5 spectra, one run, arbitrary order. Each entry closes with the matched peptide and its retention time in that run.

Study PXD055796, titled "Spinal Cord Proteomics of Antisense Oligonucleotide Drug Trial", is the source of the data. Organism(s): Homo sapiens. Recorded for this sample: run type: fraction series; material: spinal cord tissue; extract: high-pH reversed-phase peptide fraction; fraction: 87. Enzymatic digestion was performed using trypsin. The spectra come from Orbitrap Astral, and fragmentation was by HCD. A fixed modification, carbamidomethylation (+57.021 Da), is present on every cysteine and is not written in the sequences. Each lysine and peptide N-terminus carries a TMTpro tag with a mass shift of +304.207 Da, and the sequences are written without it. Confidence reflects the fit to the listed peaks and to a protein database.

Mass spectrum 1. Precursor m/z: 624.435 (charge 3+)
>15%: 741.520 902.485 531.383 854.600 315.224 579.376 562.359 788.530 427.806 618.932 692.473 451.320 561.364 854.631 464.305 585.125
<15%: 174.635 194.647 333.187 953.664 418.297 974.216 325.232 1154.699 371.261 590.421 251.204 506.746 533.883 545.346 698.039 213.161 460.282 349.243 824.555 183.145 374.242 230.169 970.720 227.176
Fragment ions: 451.320 = y1+, 579.376 = y2+, 418.297 = b1+, 531.383 = b2+, 741.520 = b4+, 854.600 = b5+, 953.664 = b6+, 561.364 = y2-H2O+, 562.359 = y2-NH3+, 788.530 = y4-NH3+, 213.161 = int IV, 227.176 = int II
Top candidate: LIPIIVLLLQK [high, 99%]
RT (min): 17.9

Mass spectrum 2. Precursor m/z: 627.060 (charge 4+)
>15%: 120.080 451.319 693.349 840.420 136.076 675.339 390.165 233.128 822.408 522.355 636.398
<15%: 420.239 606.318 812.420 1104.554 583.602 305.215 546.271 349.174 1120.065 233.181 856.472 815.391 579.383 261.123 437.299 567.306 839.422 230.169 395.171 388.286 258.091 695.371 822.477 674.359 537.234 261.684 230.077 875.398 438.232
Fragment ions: 451.319 = y1+, 522.355 = y2+, 261.684 = y2++, 579.383 = y3+, 636.398 = y4+, 420.239 = b1+, 606.318 = b2+, 693.349 = b3+, 840.420 = b4+, 675.339 = b3-H2O+, 822.408 = b4-H2O+, 812.420 = a4+, 230.077 = int DGG, 233.128 = int PY-CO, 261.123 = int PY, 390.165 = int PYE, 537.234 = int FPYE, 120.080 = imm(F), 136.076 = imm(Y), 305.215 = intact tag
Top candidate: DWSFPYEFSYGADGGAK [high, 99%]
RT (min): 12.9

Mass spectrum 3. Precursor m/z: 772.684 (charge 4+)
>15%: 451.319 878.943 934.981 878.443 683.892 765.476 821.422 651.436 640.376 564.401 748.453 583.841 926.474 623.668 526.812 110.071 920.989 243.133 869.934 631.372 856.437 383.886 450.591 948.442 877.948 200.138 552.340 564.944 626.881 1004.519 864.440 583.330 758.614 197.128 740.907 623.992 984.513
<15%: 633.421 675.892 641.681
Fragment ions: 451.319 = y1+, 564.401 = y2+, 651.436 = y3+, 765.476 = y4+, 526.812 = b4++, 583.841 = b5++, 640.376 = b6++, 683.892 = b7++, 821.422 = b9++, 878.443 = b10++, 934.981 = b11++, 984.513 = b12++, 633.421 = y3-H2O+, 748.453 = y4-NH3+, 552.340 = y7-NH3++, 631.372 = b6-H2O++, 869.934 = b10-NH3++, 926.474 = b11-NH3++, 243.133 = int LE, 878.943 = b10++ M+1
Top candidate: GKEENISCDNLVLEINSLK [high, 99%]
RT (min): 11.4

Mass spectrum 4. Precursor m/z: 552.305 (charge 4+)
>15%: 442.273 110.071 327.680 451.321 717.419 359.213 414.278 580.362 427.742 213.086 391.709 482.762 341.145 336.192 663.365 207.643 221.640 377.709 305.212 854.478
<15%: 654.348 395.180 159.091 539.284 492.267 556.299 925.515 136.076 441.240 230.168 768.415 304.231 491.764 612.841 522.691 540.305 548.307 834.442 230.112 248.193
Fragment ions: 451.321 = y1+, 580.362 = y2+, 717.419 = y3+, 359.213 = y3++, 854.478 = y4+, 427.742 = y4++, 925.515 = y5+, 556.299 = y6++, 612.841 = y7++, 663.365 = y8++, 834.442 = y11++, 442.273 = b1+, 221.640 = b1++, 654.348 = b3+, 327.680 = b3++, 391.709 = b4++, 441.240 = b5++, 491.764 = b6++, 548.307 = b7++, 768.415 = y10-NH3++, 482.762 = b6-H2O++, 414.278 = a1+, 213.086 = int PD, 341.145 = int PDQ, 395.180 = int WAH, 110.071 = imm(H), 159.091 = imm(W), 305.212 = intact tag
Top candidate: HPDQVTLWAHHEK [high, 99%]
RT (min): 2.3

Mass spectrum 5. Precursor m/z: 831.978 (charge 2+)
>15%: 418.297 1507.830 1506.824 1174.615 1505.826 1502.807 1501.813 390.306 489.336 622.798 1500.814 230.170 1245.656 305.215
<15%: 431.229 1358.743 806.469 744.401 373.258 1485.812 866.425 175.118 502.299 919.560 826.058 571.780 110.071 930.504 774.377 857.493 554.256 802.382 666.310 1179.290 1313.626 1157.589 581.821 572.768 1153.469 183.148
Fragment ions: 175.118 = y1+, 373.258 = y3+, 502.299 = y4+, 744.401 = y6+, 857.493 = y7+, 1174.615 = y10+, 1245.656 = y11+, 418.297 = b1+, 489.336 = b2+, 806.469 = b5+, 919.560 = b6+, 1157.589 = y10-NH3+, 390.306 = a1+, 431.229 = int PGYI, 305.215 = intact tag
Top candidate: LAPGYINQEVVR [high, 99%]
RT (min): 6.9